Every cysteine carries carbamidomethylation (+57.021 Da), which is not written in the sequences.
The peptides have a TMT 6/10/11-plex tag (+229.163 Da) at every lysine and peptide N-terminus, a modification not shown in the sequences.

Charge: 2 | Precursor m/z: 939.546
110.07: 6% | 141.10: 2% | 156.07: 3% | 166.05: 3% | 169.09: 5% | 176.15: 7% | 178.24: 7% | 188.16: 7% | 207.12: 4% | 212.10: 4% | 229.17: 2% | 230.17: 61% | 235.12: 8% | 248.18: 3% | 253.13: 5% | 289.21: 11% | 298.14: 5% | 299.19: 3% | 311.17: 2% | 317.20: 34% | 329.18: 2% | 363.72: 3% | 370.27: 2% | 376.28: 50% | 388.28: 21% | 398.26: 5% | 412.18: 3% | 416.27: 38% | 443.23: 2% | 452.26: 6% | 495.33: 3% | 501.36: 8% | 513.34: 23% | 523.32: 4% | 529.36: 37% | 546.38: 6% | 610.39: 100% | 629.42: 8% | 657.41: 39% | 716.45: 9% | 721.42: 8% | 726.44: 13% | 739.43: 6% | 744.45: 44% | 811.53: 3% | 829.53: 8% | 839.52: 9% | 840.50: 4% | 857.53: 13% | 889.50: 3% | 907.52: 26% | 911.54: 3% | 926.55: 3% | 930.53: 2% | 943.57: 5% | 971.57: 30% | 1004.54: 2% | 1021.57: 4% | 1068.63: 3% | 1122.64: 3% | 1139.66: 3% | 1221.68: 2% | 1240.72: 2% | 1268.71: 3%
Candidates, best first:
* SVLQSINPAEPHK | 99%
Calculated mass: 1877.0776 Da
Matched intensity: 89%
Source protein: Semaphorin-7A (SEMA7A, O75326)
Location: 527-539
Protein's organism: Homo sapiens
Precursor neutral mass: 1877.077 Da
Ion assignments:
mz,ion
207.12,internal PH-CO
212.10,internal NP
230.17,intact tag
235.12,internal PH
289.21,a1
298.14,internal PAE
311.17,internal LQS-H2O
317.20,b1
329.18,internal LQS
376.28,y1
388.28,a2
398.26,b2-H2O
412.18,internal NPAE
416.27,b2
443.23,internal QSIN
495.33,y2-H2O
501.36,a3
513.34,y2
529.36,b3
610.39,y3
629.42,a4
657.41,b4
716.45,a5
721.42,y4-H2O
726.44,b5-H2O
739.43,y4
744.45,b5
829.53,a6
839.52,b6-H2O
840.50,b6-NH3
857.53,b6
889.50,y6-H2O
907.52,y6
930.53,p-H2O 2+
943.57,a7
971.57,b7
1004.54,y7-NH3
1021.57,y7
1068.63,b8
1122.64,b9-NH3
1139.66,b9
1221.68,y9
1240.72,a10
1268.71,b10

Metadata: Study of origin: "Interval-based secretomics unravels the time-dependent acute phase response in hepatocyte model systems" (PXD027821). Sample species: Homo sapiens. Conditions of this sample: material: secretome (cell culture supernatant). Proteins were digested with trypsin. Data were collected on Q Exactive.